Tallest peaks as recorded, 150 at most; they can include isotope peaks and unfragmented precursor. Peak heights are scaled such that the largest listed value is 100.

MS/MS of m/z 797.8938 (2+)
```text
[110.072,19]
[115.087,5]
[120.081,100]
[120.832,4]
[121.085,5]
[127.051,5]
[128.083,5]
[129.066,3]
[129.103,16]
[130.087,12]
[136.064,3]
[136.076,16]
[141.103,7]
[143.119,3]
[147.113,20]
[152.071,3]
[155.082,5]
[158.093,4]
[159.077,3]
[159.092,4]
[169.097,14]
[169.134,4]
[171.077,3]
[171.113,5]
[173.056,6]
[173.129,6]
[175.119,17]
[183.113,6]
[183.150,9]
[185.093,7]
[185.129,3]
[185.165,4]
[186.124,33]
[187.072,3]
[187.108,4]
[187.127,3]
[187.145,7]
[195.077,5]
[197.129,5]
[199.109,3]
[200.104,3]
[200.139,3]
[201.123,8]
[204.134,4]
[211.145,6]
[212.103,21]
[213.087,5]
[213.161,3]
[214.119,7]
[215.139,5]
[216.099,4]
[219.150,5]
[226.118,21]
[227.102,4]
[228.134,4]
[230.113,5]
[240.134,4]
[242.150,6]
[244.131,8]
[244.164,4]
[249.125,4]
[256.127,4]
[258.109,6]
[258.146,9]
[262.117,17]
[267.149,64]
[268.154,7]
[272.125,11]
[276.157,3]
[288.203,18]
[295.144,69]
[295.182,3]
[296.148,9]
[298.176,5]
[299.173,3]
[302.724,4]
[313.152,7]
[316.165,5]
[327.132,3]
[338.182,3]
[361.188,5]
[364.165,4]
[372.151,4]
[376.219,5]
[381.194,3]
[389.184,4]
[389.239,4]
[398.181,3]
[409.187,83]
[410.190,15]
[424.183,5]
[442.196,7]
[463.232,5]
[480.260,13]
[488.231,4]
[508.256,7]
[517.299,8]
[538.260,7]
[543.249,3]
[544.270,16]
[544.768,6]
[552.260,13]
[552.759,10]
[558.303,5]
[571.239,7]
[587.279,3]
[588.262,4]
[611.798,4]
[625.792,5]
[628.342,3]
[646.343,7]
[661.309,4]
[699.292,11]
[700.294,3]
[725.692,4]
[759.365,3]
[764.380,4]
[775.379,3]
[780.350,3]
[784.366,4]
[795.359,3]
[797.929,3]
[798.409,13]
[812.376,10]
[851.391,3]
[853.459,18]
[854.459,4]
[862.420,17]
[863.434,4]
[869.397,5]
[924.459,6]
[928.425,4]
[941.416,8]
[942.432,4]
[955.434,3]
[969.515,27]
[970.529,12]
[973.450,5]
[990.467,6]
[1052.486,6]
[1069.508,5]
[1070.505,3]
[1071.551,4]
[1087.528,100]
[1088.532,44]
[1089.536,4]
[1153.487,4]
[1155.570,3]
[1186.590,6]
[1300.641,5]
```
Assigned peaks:
147.11	y1+
276.16	y2+
389.24	y3+
517.30	y4+
646.34	y5+
775.38	y6+
862.42	y7+
990.47	y8+
1087.53	y9+
544.27	y9++
1186.59	y10+
1300.64	y11+
295.14	b2+
409.19	b3+
508.26	b4+
129.10	y1-H2O+
130.09	y1-NH3+
258.15	y2-H2O+
973.45	y8-NH3+
1069.51	y9-H2O+
267.15	a2+
381.19	a3+
480.26	a4+
169.13	internal-VP-CO
186.12	internal-NV-CO
197.13	internal-VP
214.12	internal-NV
216.10	internal-QS
226.12	internal-PQ
230.11	internal-EQ-CO
242.15	internal-QL
258.11	internal-EQ
262.12	internal-FN
313.15	internal-PQS
361.19	internal-FNV
442.20	internal-PQSE
571.24	internal-PQSEE
699.29	internal-PQSEEQ
120.08	Imm-F
121.09	Imm-F isotope
187.13	internal-NV-CO isotope
268.15	a2+ isotope
296.15	b2+ isotope
410.19	b3+ isotope
544.77	y9++ isotope
700.29	internal-PQSEEQ isotope
1070.51	y9-H2O+ isotope
1088.53	y9+ isotope
1089.54	y9+ 2nd isotope
Candidates:
* FFNVPQSEEQLEK (confident)
PTMs: none
Formula: C72H107N17O24
Precursor error: +3.5 ppm
Backbone bonds with an ion: 11 of 12
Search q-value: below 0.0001
Protein: Vacuolar protein sorting-associated protein 13 (vps-13a, Q94010)
Stretches of unproven order: none

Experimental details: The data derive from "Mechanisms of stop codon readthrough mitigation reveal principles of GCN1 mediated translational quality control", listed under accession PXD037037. Organisms in this study: Caenorhabditis elegans and Homo sapiens. Enzyme used for proteolysis: trypsin. The fragmentation method was HCD, and the measurements were made on Q Exactive HF.